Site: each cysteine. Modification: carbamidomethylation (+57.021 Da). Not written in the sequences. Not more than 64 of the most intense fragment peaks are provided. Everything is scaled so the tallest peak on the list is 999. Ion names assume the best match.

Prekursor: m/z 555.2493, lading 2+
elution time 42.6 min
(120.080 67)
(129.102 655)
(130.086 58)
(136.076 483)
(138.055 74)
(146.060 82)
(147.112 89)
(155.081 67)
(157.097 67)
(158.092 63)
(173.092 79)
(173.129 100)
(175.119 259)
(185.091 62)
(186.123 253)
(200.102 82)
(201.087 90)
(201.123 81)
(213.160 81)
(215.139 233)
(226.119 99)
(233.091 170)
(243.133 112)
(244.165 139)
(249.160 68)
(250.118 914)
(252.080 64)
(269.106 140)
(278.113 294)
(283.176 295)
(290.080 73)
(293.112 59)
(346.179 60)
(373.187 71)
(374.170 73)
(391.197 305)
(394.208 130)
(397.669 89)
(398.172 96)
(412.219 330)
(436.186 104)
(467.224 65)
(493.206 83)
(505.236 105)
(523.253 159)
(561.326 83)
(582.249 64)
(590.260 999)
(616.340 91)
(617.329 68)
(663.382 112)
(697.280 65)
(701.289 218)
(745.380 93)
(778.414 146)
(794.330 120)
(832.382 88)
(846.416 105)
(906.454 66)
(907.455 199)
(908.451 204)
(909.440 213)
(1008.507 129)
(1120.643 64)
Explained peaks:
* 590.260 = y5
* 250.118 = a2
* 136.076 = imm. Y
* 412.219 = int(EPGK)
* 391.197 = b3
* 283.176 = int(PGK)
* 278.113 = b2
* 701.289 = y6-18
* 436.186 = y3
* 832.382 = y7
* 493.206 = y4
* 374.170 = b3-17
* 290.080 = y2-18
* 373.187 = b3-18
Plausible peptides:
* NYLEPGKEC	confident, 99%
Chemical formula: C47H72N12O17S | Explained intensity: 42% | Bonds covered: 5 of 8 | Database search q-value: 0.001 | Observed mass: 1108.484 Da | Termini: one end was not made by the enzyme

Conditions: The analysed material came from Homo sapiens. Sample conditions: strain: HEK 293 Jump In T-REx; material: cells; genotype: overexpression of strep-HA-tagged SLC15A3; treatment: doxycycline induction; dose: 1 µg/mL doxycycline; time: 24 h induction; medium: high-glucose DMEM with 10% FBS; extract: StrepTactin affinity purification. For digestion, trypsin was used. Run on Q Exactive, fragmented with HCD.